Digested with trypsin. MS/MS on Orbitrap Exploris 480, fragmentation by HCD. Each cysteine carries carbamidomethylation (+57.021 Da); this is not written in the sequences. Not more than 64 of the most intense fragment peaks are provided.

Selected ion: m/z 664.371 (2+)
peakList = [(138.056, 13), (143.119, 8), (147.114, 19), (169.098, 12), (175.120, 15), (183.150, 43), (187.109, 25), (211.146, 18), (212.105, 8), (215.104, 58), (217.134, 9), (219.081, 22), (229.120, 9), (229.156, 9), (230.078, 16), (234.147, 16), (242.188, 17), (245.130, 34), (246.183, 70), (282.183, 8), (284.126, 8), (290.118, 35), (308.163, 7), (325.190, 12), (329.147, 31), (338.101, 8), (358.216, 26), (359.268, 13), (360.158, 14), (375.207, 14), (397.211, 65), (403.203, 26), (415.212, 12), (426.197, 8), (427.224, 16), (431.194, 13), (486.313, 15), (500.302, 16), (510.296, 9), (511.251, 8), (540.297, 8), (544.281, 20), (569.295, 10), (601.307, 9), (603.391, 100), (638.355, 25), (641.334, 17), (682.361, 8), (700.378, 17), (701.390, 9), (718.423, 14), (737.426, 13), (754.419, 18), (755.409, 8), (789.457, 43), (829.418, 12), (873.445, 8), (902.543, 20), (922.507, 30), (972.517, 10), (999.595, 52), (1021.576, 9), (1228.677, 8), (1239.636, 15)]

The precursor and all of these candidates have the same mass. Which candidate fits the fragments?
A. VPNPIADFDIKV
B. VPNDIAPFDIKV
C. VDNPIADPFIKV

C; VDNPIADPFIKV.

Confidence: 99%
Annotation:
603.391  y5
246.183  y2
215.104  b2
999.595  y9
789.457  y7
329.147  b3
358.216  PFI internal
187.109  a2
902.543  y8
641.334  PIADPF internal
500.302  y9 2+
486.313  PFIK internal
718.423  y6
360.158  DPF internal
359.268  y3
431.194  ADPF internal
325.190  NPI internal
229.156  y2-NH3
701.390  y6-NH3
426.197  b4
284.126  ADP internal
1228.677  y11
282.183  PIA internal
Apparently also in the isolation window: AM[+15.9949]AIPTVEAAVGQVGAIYSK (3+), giving y1 147.114, b2 219.081, y2 234.147, b3 290.118, y3 397.211, b4 403.203, y4 510.296, b6 601.307, y6 638.355, b7 700.378, y7 737.426, b8 829.418, y9 922.507, y10 1021.576